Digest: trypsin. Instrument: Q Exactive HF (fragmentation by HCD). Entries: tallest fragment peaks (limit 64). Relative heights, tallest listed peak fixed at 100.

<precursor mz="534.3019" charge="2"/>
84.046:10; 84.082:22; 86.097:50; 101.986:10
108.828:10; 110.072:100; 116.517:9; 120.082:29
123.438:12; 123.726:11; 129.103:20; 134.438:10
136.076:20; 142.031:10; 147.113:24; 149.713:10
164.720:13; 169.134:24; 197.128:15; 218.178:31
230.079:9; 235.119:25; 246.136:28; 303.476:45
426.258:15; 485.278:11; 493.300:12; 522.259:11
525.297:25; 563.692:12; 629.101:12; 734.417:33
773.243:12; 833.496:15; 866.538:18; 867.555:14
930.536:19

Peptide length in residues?
The peptide has 9 residues.

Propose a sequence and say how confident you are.
HPVVLDM[+15.9949]LK - 99%

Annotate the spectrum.
  84.082 immonium K-NH3
  86.097 immonium L/I
  110.072 immonium H
  129.103 y1-H2O
  147.113 y1
  169.134 int PV-CO
  197.128 int PV
  235.119 b2
  522.259 y4
  525.297 p-H2O^2
  734.417 y6
  833.496 y7
  866.538 y8-CH4SO
  930.536 y8

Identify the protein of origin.
Adenosine deaminase (Adgf-A, Q9VVK5), residues 421 to 429.